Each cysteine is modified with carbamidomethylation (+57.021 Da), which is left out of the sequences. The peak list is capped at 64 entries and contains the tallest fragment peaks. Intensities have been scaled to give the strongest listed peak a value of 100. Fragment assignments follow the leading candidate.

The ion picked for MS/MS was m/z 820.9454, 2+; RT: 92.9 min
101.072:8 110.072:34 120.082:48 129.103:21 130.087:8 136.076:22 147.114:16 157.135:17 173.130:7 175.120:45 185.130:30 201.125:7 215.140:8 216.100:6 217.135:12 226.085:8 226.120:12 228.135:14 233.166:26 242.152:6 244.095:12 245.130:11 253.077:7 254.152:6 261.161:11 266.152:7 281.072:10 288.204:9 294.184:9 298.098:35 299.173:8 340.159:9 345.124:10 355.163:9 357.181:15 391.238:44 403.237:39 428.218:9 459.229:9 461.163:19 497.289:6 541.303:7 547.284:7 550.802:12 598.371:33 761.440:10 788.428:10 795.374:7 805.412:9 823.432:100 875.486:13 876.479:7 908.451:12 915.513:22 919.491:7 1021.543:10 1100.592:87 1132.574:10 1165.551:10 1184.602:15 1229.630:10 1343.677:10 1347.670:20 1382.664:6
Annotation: y1 175.12; y2 288.20; y5 598.37; y6 761.44; y7 875.49; y9 1100.59; y9 2+ 550.80; y10 1229.63; y11 1343.68; b2 185.13; b5 541.30; a2 157.14; int. ALN 299.17; int. EPQ 355.16; int. LNE 357.18; int. ALNE 428.22; imm Q 101.07; imm Y 136.08
Rank 1: LALNEPQNYPNVLR
Confidence: 99%
Modified residues: none
Chemical formula: C73H117N21O22
Calculated mass: 1639.8682 Da
Share of listed intensity explained: 33%
Bond coverage: 9 of 13
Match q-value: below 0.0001
Residues the ladder does not order: L1-A2, P6-Q7, P10-V12

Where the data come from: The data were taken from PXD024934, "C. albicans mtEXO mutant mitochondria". The sample comes from Candida albicans. Experimental condition: material: isolated mitochondria; extract: FASP trypsin digest. Cleaved with trypsin. The instrument in this experiment was LTQ Orbitrap Elite; ions were fragmented by HCD.